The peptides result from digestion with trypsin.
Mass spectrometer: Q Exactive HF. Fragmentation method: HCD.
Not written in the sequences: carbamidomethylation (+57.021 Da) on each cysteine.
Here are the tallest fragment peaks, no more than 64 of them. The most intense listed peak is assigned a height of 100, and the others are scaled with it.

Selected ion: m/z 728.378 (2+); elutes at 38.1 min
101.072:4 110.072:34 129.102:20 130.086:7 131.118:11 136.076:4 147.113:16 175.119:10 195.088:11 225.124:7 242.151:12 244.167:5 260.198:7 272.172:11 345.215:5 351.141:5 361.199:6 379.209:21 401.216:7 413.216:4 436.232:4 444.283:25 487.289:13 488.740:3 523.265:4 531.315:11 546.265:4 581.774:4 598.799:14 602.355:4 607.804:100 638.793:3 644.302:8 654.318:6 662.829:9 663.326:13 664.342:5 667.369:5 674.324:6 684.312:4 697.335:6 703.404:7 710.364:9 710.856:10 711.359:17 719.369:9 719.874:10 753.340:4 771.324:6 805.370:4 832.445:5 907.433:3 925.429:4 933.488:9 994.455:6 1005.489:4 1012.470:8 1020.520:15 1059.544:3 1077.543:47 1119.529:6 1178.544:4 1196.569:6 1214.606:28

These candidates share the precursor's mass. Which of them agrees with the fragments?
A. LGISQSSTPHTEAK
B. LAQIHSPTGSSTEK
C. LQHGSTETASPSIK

Answer: C
Series b and y, matched ions: 1 for A, 1 for B and 19 for C.

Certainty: secure, 99%
Annotated peaks: Q immonium = 101.07; H immonium = 110.07; y1-18 = 129.10; y1-17 = 130.09; y1 = 147.11; int HG = 195.09; b2-17 = 225.12; b2 = 242.15; y2 = 260.20; b3-18 = 361.20; b3 = 379.21; b4 = 436.23; y4 = 444.28; b5 = 523.27; y5 = 531.32; b11-18(2+) = 546.27; y12-18(2+) = 598.80; y6 = 602.36; y12(2+) = 607.80; y13-18(2+) = 662.83; y13-17(2+) = 663.33; y7 = 703.40; parent-18(2+) = 719.37; parent-18(2+) 13C = 719.87; y8 = 832.45; b9-18 = 907.43; b9 = 925.43; y9 = 933.49; b10-18 = 994.46; b10 = 1012.47; y10 = 1020.52; y11-18 = 1059.54; y11 = 1077.54; b12-18 = 1178.54; b12 = 1196.57; y12 = 1214.61